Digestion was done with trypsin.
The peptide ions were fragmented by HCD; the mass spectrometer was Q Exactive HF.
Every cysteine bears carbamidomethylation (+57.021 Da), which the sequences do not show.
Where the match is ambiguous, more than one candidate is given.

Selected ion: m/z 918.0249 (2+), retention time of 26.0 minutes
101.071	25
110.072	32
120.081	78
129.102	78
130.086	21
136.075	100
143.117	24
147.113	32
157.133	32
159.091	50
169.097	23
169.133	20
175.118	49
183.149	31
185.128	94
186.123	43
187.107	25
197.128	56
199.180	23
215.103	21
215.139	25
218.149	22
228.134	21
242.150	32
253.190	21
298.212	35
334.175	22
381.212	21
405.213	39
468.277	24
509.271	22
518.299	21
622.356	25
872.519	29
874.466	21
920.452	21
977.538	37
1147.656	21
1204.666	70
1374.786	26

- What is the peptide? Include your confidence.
  - IAIYGLGGLGNLALQYAK - secure, 99%

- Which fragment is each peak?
  101.071 [Q immonium] | 129.102 [y1-H2O] | 130.086 [y1-NH3] | 136.075 [Y immonium] | 147.113 [y1] | 157.133 [a2] | 185.128 [b2] | 218.149 [y2] | 228.134 [int. NL] | 242.150 [int. LQ] | 298.212 [b3] | 334.175 [int. IYG] | 381.212 [y3] | 405.213 [int. LQY] | 509.271 [y4] | 518.299 [b5] | 622.356 [y5] | 977.538 [y9] | 1204.666 [y12]

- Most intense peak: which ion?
  mz=136.075; ion=Y immonium; description=the immonium ion of tyrosine